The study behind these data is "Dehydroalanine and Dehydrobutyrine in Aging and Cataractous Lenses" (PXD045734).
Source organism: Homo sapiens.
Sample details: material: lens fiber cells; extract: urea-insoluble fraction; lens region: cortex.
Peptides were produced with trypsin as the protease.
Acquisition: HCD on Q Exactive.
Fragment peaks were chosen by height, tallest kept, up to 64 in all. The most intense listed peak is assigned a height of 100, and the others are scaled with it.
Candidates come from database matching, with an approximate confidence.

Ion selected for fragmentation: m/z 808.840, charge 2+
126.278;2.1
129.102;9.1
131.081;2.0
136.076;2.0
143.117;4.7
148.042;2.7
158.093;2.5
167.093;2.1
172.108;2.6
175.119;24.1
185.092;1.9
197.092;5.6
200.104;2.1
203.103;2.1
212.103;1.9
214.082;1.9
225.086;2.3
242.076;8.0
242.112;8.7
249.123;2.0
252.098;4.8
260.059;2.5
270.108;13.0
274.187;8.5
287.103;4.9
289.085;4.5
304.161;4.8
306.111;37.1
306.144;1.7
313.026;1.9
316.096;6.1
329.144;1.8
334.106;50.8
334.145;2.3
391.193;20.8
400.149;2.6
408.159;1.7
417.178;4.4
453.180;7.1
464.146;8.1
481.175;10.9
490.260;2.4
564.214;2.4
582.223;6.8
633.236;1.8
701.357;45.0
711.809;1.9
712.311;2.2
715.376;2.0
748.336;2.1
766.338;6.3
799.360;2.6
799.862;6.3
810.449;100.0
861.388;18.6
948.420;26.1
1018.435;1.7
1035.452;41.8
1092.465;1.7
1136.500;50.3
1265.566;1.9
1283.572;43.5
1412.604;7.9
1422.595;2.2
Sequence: (cam)-M(ox)EFTSSC(cam)PNVSER
Assignment confidence: 65%
Also possible: M(ox)E(cam)FTSSC(cam)PNVSER (20%)
Positional isomers that this scan does not fully resolve.
Protein match: Beta-crystallin A3 (CRYBA1, P05813)
Location: 46-58
Observed mass: 1615.665 Da
Annotation, taking the likeliest candidate: [(175.119, "y1"), (304.161, "y2"), (391.193, "y3"), (490.260, "y4"), (701.357, "y6"), (861.388, "y7"), (948.420, "y8"), (1035.452, "y9"), (1136.500, "y10"), (1283.572, "y11"), (1412.604, "y12"), (334.106, "b2"), (481.175, "b3"), (582.223, "b4"), (158.093, "y1-NH3"), (1018.435, "y9-NH3"), (1265.566, "y11-H2O"), (270.108, "b2-CH4SO"), (316.096, "b2-H2O"), (417.178, "b3-CH4SO"), (564.214, "b4-H2O"), (306.111, "a2"), (453.180, "a3"), (212.103, "int(PN)"), (249.123, "int(FT)")]